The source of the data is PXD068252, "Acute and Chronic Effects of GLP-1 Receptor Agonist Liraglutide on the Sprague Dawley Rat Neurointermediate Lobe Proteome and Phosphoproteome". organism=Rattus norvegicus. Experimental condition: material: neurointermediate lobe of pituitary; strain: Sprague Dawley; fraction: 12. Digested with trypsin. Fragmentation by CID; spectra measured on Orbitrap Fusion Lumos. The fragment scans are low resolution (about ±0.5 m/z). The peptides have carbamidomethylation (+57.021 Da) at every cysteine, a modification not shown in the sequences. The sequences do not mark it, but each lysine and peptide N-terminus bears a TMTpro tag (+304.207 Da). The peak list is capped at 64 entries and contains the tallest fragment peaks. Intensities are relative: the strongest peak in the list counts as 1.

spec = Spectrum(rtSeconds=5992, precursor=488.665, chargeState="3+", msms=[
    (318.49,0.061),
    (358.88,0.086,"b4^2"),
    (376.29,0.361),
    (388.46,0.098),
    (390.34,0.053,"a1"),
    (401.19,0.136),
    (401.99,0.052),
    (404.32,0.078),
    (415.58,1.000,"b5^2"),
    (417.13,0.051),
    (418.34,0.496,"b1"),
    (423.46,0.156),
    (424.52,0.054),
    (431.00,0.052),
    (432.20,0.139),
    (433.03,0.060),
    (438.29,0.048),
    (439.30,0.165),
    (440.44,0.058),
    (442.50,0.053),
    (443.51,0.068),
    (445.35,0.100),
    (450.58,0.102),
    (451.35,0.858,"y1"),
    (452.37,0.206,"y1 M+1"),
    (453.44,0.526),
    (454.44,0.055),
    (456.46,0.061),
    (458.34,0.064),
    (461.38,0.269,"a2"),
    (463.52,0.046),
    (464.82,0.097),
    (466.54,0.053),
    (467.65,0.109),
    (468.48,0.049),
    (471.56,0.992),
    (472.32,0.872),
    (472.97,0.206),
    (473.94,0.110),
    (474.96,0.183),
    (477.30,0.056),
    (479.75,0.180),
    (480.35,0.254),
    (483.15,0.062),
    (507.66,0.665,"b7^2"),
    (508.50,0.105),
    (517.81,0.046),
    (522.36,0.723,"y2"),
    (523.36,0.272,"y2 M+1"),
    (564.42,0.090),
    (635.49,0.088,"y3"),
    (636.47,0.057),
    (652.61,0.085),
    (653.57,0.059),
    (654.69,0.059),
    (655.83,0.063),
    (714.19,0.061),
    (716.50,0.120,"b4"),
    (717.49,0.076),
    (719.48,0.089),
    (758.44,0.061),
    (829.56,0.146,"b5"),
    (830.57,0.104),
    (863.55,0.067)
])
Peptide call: LAINLLAK - secure, 98%
Mods: only the fixed ones; Cleavages seen: 5 of 7; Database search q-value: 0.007; Neutral mass: 1462.973 Da